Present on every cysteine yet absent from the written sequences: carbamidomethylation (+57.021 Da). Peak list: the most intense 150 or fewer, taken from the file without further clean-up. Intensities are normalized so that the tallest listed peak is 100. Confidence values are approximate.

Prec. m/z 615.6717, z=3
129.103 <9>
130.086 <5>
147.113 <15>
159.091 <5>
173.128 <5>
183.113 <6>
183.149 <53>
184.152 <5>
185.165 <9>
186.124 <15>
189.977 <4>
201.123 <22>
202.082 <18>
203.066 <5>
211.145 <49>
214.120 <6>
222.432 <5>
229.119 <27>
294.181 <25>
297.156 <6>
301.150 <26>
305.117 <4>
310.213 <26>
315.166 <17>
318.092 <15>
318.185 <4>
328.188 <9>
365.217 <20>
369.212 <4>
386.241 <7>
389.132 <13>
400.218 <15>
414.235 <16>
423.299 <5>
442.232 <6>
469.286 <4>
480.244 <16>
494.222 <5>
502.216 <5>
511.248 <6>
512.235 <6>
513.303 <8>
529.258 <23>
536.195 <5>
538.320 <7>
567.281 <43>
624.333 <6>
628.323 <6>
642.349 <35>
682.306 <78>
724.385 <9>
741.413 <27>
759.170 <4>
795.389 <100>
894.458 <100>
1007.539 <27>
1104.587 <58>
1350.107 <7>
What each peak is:
mz,ion
147.113,y1
294.181,y2
365.217,y3
183.113,y3++
480.244,y4
567.281,y5
682.306,y6
795.389,y7
894.458,y8
1007.539,y9
1104.587,y10
201.123,b2
315.166,b3
414.235,b4
513.303,b5
642.349,b6
741.413,b7
129.103,y1-H2O
130.086,y1-NH3
297.156,b3-H2O
624.333,b6-H2O
724.385,b7-NH3
173.128,a2
386.241,a4
183.149,internal-PL-CO
186.124,internal-NV-CO
202.082,internal-SN
203.066,internal-DS
211.145,internal-PL
214.120,internal-NV
229.119,internal-VE
301.150,internal-SNV
310.213,internal-VPL
318.092,internal-DSD
328.188,internal-VVE
389.132,internal-DSDA
400.218,internal-SNVV
423.299,internal-PLVI
442.232,internal-NVVE
538.320,internal-PLVID
184.152,internal-PL-CO isotope
Candidate sequences:
* ISNVVEVPLVIDSDAFK, very high
Formula: C84H137N19O27; Mass error: +0.1 ppm; Matched intensity: 90%; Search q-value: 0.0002; Precursor neutral mass: 1843.993 Da

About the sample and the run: Sample from Verticillium dahliae JR2. Conditions of this sample: strain: JR2; material: mycelium; medium: potato dextrose medium; time: 72 h growth; extract: GFP-Trap affinity pull-down. Digest: trypsin. MS instrument: Q Exactive HF. Fragment m/z values are singly charged equivalents where a charge could be assigned, and as recorded otherwise.